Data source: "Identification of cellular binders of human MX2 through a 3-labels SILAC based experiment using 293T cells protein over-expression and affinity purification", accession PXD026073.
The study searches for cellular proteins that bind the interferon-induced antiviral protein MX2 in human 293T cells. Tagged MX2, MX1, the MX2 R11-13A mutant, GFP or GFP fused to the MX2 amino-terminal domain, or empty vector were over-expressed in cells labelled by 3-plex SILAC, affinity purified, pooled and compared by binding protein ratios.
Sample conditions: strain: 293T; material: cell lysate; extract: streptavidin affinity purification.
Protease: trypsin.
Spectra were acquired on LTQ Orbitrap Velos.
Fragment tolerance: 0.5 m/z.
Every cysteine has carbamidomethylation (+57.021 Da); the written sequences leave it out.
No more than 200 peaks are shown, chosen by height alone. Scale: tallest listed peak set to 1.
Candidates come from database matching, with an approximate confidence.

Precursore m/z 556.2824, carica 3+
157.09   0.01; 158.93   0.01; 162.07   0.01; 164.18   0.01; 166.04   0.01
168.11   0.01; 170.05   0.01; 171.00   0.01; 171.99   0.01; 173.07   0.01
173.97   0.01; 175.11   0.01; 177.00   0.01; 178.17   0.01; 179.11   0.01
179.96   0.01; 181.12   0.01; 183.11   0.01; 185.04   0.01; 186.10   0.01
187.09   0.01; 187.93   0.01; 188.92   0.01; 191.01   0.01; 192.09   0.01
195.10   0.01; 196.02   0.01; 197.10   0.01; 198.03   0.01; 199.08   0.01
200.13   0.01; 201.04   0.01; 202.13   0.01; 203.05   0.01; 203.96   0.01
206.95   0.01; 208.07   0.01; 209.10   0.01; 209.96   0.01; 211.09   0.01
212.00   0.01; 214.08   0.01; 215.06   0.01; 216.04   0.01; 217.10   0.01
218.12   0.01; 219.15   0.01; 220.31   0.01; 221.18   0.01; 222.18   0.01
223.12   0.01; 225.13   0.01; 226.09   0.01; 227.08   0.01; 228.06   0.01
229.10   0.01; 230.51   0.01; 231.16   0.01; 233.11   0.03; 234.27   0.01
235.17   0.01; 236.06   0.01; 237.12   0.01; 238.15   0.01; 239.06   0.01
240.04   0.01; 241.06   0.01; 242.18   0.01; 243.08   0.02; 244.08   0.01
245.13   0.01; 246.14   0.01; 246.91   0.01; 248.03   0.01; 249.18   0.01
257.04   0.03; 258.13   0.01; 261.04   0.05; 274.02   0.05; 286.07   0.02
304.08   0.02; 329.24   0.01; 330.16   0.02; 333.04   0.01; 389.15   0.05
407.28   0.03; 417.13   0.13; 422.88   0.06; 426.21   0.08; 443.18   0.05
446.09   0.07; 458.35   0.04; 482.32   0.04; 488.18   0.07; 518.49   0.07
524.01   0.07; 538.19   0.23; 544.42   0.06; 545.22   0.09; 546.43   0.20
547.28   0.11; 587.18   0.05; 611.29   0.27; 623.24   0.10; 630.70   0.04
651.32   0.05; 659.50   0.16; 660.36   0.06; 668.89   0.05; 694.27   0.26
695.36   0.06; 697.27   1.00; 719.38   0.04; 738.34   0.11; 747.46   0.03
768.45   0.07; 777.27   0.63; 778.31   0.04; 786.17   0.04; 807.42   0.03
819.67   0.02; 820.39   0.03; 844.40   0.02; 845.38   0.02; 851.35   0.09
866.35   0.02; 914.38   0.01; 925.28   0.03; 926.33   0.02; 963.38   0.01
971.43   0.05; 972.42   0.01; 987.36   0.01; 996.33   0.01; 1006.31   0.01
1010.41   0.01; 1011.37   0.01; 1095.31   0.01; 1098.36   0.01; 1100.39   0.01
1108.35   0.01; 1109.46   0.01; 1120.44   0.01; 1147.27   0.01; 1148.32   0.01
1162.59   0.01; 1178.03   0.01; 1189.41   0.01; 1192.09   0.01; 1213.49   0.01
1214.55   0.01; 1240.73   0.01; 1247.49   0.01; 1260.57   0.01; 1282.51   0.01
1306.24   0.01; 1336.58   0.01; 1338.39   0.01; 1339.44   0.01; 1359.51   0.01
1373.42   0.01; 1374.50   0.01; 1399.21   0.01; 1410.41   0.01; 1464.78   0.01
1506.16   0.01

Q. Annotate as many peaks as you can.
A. 407.28 -> y3 +LLR[Label:13C(6)] | 623.24 -> y5 +TD | 971.43 -> y8 +GQY | 611.29 -> y10++ +IH | 668.89 -> y11++ +D | 697.27 -> y12++ +G | 777.27 -> y13++ +C | 274.02 -> b2 +IC | 446.09 -> b4 +GD | 630.70 -> b11++ | 972.42 -> y8 13C

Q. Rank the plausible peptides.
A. ICGDIHGQYTDLLR[Label:13C(6)]
Assignment confidence: confident
Close rivals: -

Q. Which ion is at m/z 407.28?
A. m/z 407.28, ion y3, the last 3 residues (LLR), charge 1+.

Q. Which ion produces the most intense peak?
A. You are looking at y12++ at m/z 697.27, which corresponds to the last 12 residues (GDIHGQYTDLLR), charge 2+.

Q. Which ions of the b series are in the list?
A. b2, b4 and b11.